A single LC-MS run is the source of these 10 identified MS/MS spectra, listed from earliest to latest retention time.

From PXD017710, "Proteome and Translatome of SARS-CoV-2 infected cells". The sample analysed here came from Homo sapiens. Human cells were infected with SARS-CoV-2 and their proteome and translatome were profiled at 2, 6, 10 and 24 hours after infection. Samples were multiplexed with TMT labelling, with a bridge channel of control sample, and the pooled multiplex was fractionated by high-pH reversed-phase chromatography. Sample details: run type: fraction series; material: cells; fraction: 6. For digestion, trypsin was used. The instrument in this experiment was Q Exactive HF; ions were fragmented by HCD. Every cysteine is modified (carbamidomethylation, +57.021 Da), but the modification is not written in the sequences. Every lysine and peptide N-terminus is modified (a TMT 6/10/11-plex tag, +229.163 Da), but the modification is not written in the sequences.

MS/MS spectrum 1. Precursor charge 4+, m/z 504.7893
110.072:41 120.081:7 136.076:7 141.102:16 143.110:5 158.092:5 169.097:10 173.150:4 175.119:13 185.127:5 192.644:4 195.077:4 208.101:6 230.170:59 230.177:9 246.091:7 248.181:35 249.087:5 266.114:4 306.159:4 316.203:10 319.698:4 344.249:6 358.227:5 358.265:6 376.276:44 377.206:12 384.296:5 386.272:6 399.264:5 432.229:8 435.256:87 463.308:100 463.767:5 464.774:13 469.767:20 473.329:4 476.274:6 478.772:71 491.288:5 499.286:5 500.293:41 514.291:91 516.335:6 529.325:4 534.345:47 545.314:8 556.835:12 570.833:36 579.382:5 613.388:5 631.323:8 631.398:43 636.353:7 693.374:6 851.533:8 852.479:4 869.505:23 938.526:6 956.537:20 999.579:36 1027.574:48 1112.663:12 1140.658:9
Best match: RPISADSAIMNPASK
Probability: 0.99
Alternative assignments: none found
Mods: only the fixed ones; Monoisotopic mass: 2015.1239 Da; Bonds covered: 10 of 14; Protein: Clathrin heavy chain 1 (CLTC, Q00610); Stretches of unproven order: P2-D6
Assigned peaks:
- 141.102: internal PA-CO
- 169.097: internal PA
- 185.127: internal AI
- 230.170: cleaved tag
- 246.091: internal MN
- 316.203: y4++
- 358.265: y1-H2O
- 376.276: y1
- 386.272: b1
- 435.256: b6++
- 463.308: y2
- 469.767: b7-H2O++
- 478.772: b7++
- 514.291: b8++
- 516.335: y3-H2O
- 534.345: y3
- 570.833: b9++
- 579.382: b3-NH3
- 613.388: y4-H2O
- 631.398: y4
- 636.353: b10++
- 693.374: b11++
- 852.479: b6-NH3
- 869.505: b6
- 938.526: b7-H2O
- 956.537: b7
- 999.579: a8
- 1027.574: b8
- 1112.663: a9
- 1140.658: b9

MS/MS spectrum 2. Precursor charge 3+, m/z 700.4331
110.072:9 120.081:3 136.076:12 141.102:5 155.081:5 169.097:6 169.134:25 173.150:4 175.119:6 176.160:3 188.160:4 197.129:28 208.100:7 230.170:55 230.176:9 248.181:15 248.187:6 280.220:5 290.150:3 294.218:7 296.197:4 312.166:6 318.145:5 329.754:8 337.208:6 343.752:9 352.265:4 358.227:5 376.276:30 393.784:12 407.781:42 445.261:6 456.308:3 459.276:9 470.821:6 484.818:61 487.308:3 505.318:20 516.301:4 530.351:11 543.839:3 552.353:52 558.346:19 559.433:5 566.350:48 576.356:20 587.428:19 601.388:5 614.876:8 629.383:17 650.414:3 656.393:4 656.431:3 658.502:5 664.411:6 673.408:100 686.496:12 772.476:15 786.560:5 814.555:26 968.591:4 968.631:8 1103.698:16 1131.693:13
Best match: KVQPGYPVVPAEK
Probability: 0.99
Alternative assignments: none found
Mods: only the fixed ones; Monoisotopic mass: 2098.2759 Da; Bonds covered: 12 of 12; Protein: A-kinase anchor protein 1, mitochondrial (AKAP1, Q92667); Stretches of unproven order: none
Assigned peaks:
- 136.076: immonium Y
- 141.102: internal PA-CO
- 155.081: internal PG
- 169.097: internal PA
- 169.134: internal PV-CO
- 197.129: internal PV
- 230.170: cleaved tag
- 294.218: b1++
- 296.197: internal PVV
- 318.145: internal PGY
- 337.208: y4++
- 343.752: b2++
- 376.276: y1
- 407.781: b3++
- 456.308: b4++
- 484.818: b5++
- 487.308: y2-H2O
- 505.318: y2
- 558.346: y3-H2O
- 559.433: a1
- 566.350: b6++
- 576.356: y3
- 587.428: b1
- 614.876: b7++
- 658.502: a2
- 664.411: b8++
- 673.408: y4
- 686.496: b2
- 772.476: y5
- 786.560: a3
- 814.555: b3
- 968.591: y7
- 968.631: b5
- 1103.698: a6
- 1131.693: b6

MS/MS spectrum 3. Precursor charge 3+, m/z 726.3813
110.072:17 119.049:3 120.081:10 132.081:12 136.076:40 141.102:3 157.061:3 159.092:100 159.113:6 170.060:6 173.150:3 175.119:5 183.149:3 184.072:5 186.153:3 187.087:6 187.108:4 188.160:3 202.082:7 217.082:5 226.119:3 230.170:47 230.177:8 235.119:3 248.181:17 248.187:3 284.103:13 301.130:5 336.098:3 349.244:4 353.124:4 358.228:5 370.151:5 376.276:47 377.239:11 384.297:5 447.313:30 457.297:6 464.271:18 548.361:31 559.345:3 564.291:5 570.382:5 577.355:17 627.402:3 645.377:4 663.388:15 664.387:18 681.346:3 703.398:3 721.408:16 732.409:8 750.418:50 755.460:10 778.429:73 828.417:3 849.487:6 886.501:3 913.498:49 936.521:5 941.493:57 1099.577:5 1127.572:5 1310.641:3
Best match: FSLSGGYWNSVSDTAK
Probability: 0.99
Alternative assignments: none found
Mods: only the fixed ones; Monoisotopic mass: 2176.1206 Da; Bonds covered: 15 of 15; Protein: Ribosomal protein S6 kinase alpha-3 (RPS6KA3, P51812); Stretches of unproven order: none
Assigned peaks:
- 120.081: immonium F
- 136.076: immonium Y
- 159.092: immonium W
- 159.113: internal SV-CO
- 184.072: internal NS-H2O
- 187.108: internal SV
- 202.082: internal NS
- 217.082: internal DT
- 230.170: cleaved tag
- 301.130: internal WN
- 349.244: a1
- 376.276: y1
- 377.239: b1
- 447.313: y2
- 464.271: b2
- 548.361: y3
- 559.345: b3-H2O
- 577.355: b3
- 645.377: y4-H2O
- 663.388: y4
- 664.387: b4
- 703.398: b5-H2O
- 721.408: b5
- 732.409: y5-H2O
- 750.418: y5
- 778.429: b6
- 849.487: y6
- 913.498: a7
- 936.521: y7
- 941.493: b7
- 1099.577: a8
- 1127.572: b8
- 1310.641: b10-H2O

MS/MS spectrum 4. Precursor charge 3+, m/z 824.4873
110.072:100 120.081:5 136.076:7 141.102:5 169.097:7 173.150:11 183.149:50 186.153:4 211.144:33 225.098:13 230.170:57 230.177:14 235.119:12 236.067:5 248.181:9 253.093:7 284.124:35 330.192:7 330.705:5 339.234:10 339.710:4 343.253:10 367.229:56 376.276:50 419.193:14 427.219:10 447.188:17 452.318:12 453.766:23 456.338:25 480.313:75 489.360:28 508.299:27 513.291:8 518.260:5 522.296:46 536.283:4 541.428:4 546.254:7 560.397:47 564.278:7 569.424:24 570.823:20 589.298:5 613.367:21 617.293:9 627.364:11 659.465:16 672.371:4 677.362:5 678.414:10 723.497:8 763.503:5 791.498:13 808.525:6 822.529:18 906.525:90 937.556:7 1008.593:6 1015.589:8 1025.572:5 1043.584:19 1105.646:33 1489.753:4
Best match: HLPTLDHPIIPADYVAIK
Probability: 0.99
Alternative assignments: none found
Mods: only the fixed ones; Monoisotopic mass: 2470.4354 Da; Bonds covered: 16 of 17; Protein: Carbamoyl-phosphate synthase [ammonia], mitochondrial (CPS1, P31327); Stretches of unproven order: P3-T4
Assigned peaks:
- 110.072: immonium H
- 136.076: immonium Y
- 141.102: internal PA-CO
- 169.097: internal PA
- 183.149: internal LP-CO
- 211.144: internal LP
- 225.098: internal DH-CO
- 230.170: cleaved tag
- 235.119: internal HP
- 253.093: internal DH
- 284.124: internal PAD
- 330.705: b4-H2O++
- 339.234: a1
- 339.710: b4++
- 367.229: b1
- 376.276: y1
- 427.219: internal PTLD
- 447.188: internal PADY
- 452.318: a2
- 453.766: b6++
- 480.313: b2
- 489.360: y2
- 513.291: b7-H2O++
- 522.296: b7++
- 546.254: internal PADYV
- 560.397: y3
- 564.278: internal PTLDH
- 570.823: b8++
- 617.293: internal PADYVA
- 627.364: b9++
- 659.465: y4
- 678.414: b4
- 763.503: a5
- 791.498: b5
- 822.529: y5
- 906.525: b6
- 937.556: y6
- 1008.593: y7
- 1015.589: a7
- 1025.572: b7-H2O
- 1043.584: b7
- 1105.646: y8

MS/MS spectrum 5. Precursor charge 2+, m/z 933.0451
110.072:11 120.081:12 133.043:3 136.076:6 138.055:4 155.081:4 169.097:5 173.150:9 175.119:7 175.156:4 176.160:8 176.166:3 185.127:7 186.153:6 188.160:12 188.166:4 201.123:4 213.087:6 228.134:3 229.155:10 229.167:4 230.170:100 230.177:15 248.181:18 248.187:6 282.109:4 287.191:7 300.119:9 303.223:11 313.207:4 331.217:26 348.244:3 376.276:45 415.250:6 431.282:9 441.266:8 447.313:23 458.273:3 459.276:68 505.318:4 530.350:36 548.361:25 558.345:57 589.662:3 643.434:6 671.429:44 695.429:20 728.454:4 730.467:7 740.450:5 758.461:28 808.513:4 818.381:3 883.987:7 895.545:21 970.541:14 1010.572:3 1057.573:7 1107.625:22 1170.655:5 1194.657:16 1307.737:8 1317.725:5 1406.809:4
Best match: TQVLSPDSLFTAK
Probability: 0.99
Alternative assignments: none found
Mods: only the fixed ones; Monoisotopic mass: 1864.0712 Da; Bonds covered: 12 of 12; Protein: Afadin (AFDN, P55196); Stretches of unproven order: none
Assigned peaks:
- 120.081: immonium F
- 201.123: internal LS
- 213.087: internal PD
- 228.134: internal QV
- 230.170: cleaved tag
- 282.109: internal SPD-H2O
- 300.119: internal SPD
- 303.223: a1
- 331.217: b1
- 376.276: y1
- 431.282: a2
- 441.266: b2-H2O
- 447.313: y2
- 459.276: b2
- 530.350: a3
- 548.361: y3
- 558.345: b3
- 643.434: a4
- 671.429: b4
- 695.429: y4
- 730.467: a5
- 740.450: b5-H2O
- 758.461: b5
- 808.513: y5
- 895.545: y6
- 970.541: b7
- 1010.572: y7
- 1057.573: b8
- 1107.625: y8
- 1170.655: b9
- 1194.657: y9
- 1307.737: y10
- 1317.725: b10
- 1406.809: y11

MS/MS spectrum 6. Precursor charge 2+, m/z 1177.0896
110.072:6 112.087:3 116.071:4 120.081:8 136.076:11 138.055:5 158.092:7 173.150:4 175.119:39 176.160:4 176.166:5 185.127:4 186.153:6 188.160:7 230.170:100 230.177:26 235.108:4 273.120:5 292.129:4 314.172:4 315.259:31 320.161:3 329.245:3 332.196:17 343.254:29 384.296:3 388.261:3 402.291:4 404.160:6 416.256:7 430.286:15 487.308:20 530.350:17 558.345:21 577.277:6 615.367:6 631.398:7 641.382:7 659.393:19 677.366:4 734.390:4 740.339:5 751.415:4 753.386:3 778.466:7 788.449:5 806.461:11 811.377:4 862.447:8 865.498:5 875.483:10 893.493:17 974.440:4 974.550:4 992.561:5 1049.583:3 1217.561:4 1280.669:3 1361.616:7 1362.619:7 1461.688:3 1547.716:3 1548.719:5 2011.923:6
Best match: ISGATFSVGSGSVYAYGVMDR
Probability: 0.99
Alternative assignments: none found
Mods: only the fixed ones; Monoisotopic mass: 2352.1623 Da; Bonds covered: 16 of 20; Protein: Proteasome subunit beta type-5 (PSMB5, P28074); Stretches of unproven order: G11-S12, G17-D20
Assigned peaks:
- 112.087: immonium R-NH3
- 120.081: immonium F
- 136.076: immonium Y
- 158.092: y1-NH3
- 175.119: y1
- 230.170: cleaved tag
- 235.108: internal FS
- 273.120: y2-NH3
- 292.129: internal AYG
- 315.259: a1
- 320.161: internal ATF
- 343.254: b1
- 402.291: a2
- 404.160: y3-NH3
- 430.286: b2
- 487.308: b3
- 530.350: a4
- 558.345: b4
- 577.277: y5
- 631.398: a5
- 641.382: b5-H2O
- 659.393: b5
- 740.339: y6
- 778.466: a6
- 788.449: b6-H2O
- 806.461: b6
- 811.377: y7
- 865.498: a7
- 875.483: b7-H2O
- 893.493: b7
- 974.440: y8
- 974.550: b8-H2O
- 992.561: b8
- 1049.583: b9
- 1217.561: y11
- 1280.669: b12
- 1361.616: y13
- 1362.619: y13 M+1
- 1547.716: y15
- 1548.719: y15 M+1

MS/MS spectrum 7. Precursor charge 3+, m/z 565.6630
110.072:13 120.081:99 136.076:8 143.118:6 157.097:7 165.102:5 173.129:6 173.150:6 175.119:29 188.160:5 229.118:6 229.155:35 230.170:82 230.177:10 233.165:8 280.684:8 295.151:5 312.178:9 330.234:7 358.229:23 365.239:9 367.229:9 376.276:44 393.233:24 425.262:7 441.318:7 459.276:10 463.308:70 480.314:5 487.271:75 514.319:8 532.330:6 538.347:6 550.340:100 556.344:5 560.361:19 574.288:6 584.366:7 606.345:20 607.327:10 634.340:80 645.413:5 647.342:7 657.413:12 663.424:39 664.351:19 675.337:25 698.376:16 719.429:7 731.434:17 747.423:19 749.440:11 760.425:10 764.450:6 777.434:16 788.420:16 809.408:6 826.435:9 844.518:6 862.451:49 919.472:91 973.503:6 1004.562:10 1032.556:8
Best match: QEFIDGILSSK
Probability: 0.99
Alternative assignments: none found
Mods: only the fixed ones; Monoisotopic mass: 1693.9656 Da; Bonds covered: 10 of 10; Protein: Dystonin (DST, Q03001); Stretches of unproven order: none
Assigned peaks:
- 120.081: immonium F
- 229.118: internal ID
- 230.170: cleaved tag
- 330.234: a1
- 358.229: b1
- 376.276: y1
- 459.276: a2
- 463.308: y2
- 487.271: b2
- 532.330: y3-H2O
- 550.340: y3
- 606.345: a3
- 634.340: b3
- 645.413: y4-H2O
- 663.424: y4
- 719.429: a4
- 747.423: b4
- 862.451: b5
- 919.472: b6
- 1004.562: a7
- 1032.556: b7

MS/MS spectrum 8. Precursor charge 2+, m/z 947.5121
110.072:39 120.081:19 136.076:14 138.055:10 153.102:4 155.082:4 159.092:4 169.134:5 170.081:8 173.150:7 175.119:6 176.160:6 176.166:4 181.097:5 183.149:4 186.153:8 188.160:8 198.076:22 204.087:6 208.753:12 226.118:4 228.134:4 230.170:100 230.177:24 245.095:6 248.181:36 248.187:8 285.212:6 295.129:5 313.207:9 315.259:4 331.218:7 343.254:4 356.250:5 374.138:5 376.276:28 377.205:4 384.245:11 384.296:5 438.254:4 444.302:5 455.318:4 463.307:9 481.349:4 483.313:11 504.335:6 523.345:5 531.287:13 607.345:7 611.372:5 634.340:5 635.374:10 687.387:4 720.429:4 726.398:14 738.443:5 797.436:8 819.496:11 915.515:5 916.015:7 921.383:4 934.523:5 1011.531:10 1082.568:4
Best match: M[Oxidation]AVQDAVDALMQK
Probability: 0.90
Alternative assignments: none found
Mods: oxidation on M1; Monoisotopic mass: 1893.0106 Da; Bonds covered: 6 of 12; Protein: Ran GTPase-activating protein 1 (RANGAP1, P46060); Stretches of unproven order: A2-V7, A9-L10
Assigned peaks:
- 230.170: cleaved tag
- 376.276: y1
- 377.205: b1
- 384.245: b2-CH4SO
- 483.313: b3-CH4SO
- 504.335: y2
- 611.372: b4-CH4SO
- 635.374: y3
- 726.398: b5-CH4SO
- 797.436: b6-CH4SO
- 819.496: y5
- 915.515: prec-CH4SO++
- 916.015: prec-CH4SO++ M+1
- 934.523: y6
- 1011.531: b8-CH4SO
- 1082.568: b9-CH4SO

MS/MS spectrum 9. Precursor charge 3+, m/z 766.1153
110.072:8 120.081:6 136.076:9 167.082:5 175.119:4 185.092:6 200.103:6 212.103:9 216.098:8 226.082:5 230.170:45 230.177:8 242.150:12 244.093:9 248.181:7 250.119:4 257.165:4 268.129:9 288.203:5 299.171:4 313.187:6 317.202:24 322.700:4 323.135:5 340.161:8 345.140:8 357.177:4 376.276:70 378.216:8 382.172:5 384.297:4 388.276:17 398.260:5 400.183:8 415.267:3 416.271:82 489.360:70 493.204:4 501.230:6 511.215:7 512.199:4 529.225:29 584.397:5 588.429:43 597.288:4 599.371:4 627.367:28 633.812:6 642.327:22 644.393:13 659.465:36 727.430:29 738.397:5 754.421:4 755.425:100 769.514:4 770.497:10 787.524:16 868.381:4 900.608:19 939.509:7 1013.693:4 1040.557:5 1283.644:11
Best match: SVPNQPSTNEILQAVLK
Probability: 0.99
Alternative assignments: none found
Mods: only the fixed ones; Monoisotopic mass: 2295.3204 Da; Bonds covered: 13 of 16; Protein: Proteasome adapter and scaffold protein ECM29 (ECPAS, Q5VYK3); Stretches of unproven order: P3-N4, P6-S7, N9-E10
Assigned peaks:
- 167.082: internal PS-H2O
- 185.092: internal PS
- 200.103: internal QA
- 212.103: internal PN
- 216.098: internal TN
- 226.082: internal NE-H2O
- 230.170: cleaved tag
- 242.150: internal LQ
- 244.093: internal NE
- 299.171: internal QAV
- 313.187: internal LQA
- 317.202: b1
- 340.161: internal PNQ
- 345.140: internal TNE
- 357.177: internal NEI
- 376.276: y1
- 388.276: a2
- 398.260: b2-H2O
- 400.183: internal PSTN
- 416.271: b2
- 489.360: y2
- 529.225: internal PSTNE
- 588.429: y3
- 599.371: a4
- 627.367: b4
- 659.465: y4
- 727.430: a5
- 738.397: b5-NH3
- 755.425: b5
- 770.497: y5-NH3
- 787.524: y5
- 900.608: y6
- 939.509: b7
- 1013.693: y7
- 1040.557: b8
- 1283.644: b10

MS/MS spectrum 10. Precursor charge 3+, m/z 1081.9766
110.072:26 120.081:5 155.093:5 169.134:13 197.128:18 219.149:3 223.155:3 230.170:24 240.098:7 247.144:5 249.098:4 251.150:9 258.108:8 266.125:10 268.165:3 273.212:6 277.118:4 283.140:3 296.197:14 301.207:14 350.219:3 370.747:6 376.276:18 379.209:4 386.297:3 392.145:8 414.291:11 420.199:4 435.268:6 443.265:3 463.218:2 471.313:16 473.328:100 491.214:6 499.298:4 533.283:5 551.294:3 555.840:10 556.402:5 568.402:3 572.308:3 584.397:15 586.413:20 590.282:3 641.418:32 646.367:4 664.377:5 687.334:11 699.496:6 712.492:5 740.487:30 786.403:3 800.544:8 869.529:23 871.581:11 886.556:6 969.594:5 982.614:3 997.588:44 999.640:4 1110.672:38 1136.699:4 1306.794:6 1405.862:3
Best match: ALGLGVEQLPVVFEDVVLHQATILPK
Probability: 0.99
Alternative assignments: none found
Mods: only the fixed ones; Monoisotopic mass: 3242.9048 Da; Bonds covered: 19 of 25; Protein: Fatty acid synthase (FASN, P49327); Stretches of unproven order: P10-V11, F13-L18
Assigned peaks:
- 110.072: immonium H
- 120.081: immonium F
- 169.134: internal PV-CO
- 197.128: internal PV
- 219.149: internal VF-CO
- 223.155: internal LH-CO
- 230.170: cleaved tag
- 240.098: internal EQ-H2O
- 247.144: internal VF
- 251.150: internal LH
- 258.108: internal EQ
- 266.125: internal HQ
- 273.212: a1
- 277.118: internal FE
- 296.197: internal PVV
- 301.207: b1
- 350.219: internal VLH
- 376.276: y1
- 379.209: internal LHQ
- 386.297: a2
- 392.145: internal FED
- 414.291: b2
- 443.265: internal PVVF
- 471.313: b3
- 473.328: y2
- 491.214: internal VFED
- 556.402: a4
- 568.402: y3-H2O
- 572.308: internal PVVFE
- 584.397: b4
- 586.413: y3
- 641.418: b5
- 687.334: internal PVVFED
- 699.496: y4
- 712.492: a6
- 740.487: b6
- 800.544: y5
- 869.529: b7
- 871.581: y6
- 969.594: a8
- 982.614: y7-NH3
- 997.588: b8
- 999.640: y7
- 1110.672: b9
- 1136.699: y8
- 1306.794: b11
- 1405.862: b12